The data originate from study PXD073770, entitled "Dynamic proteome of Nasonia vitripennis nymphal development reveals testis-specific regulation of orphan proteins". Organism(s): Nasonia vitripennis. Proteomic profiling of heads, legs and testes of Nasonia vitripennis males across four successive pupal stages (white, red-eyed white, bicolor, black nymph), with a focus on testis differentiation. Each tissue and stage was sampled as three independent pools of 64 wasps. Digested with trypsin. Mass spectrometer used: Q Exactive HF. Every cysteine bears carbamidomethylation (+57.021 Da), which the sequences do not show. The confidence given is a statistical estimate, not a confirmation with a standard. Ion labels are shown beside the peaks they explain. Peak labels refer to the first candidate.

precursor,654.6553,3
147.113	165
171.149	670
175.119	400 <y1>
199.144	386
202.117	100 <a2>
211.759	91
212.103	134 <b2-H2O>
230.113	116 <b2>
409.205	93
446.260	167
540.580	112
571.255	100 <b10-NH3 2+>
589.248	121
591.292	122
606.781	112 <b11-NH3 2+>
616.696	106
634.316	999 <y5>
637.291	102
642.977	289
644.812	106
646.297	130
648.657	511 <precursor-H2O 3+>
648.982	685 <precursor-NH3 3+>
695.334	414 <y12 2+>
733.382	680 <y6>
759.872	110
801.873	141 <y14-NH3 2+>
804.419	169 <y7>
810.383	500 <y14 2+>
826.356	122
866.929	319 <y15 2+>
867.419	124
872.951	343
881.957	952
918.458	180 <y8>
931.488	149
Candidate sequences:
1) QTITENDKNNAVSEKDR (0.99)
PTMs: none
Molecular formula: C78H132N26O33
Matched intensity: 55%
Bonds covered: 8 of 16
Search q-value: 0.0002
Protein match: Septin (100114230, A0A7M7M2C1)
Residues: 321-337
Neutral mass: 1960.944 Da